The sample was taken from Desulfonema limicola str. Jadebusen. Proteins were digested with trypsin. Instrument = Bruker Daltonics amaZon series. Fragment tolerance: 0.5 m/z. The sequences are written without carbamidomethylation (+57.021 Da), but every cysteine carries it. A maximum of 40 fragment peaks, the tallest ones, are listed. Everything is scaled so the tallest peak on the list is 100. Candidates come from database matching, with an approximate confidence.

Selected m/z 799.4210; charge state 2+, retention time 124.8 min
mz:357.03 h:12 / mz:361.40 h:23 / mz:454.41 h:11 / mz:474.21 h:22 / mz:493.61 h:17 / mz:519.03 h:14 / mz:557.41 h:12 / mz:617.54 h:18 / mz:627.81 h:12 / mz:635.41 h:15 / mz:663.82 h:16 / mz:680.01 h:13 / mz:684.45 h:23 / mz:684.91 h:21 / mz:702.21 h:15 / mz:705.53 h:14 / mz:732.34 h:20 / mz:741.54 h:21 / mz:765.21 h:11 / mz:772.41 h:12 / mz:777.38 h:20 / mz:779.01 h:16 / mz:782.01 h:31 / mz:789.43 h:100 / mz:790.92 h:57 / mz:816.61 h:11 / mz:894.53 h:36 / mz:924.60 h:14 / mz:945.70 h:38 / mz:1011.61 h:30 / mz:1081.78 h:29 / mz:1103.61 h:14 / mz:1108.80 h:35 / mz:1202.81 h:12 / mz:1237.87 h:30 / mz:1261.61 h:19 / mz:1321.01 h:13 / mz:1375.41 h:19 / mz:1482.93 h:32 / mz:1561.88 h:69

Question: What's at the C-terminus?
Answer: The residue is lysine (K).

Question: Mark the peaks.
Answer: 361.40 y3 +TLK, 816.61 y7, 945.70 y8 +E, 1108.80 y9 +Y, 705.53 y12++ +IST, 1011.61 b9, 1237.87 b11 +LI, 684.45 y6-H2O, 635.41 b6-H2O

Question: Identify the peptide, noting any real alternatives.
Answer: STISTYENDLITLK 0.99

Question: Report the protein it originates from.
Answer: PspA/IM30 family protein (dnl_25360, A0A975B7Z3), residues 136 to 149.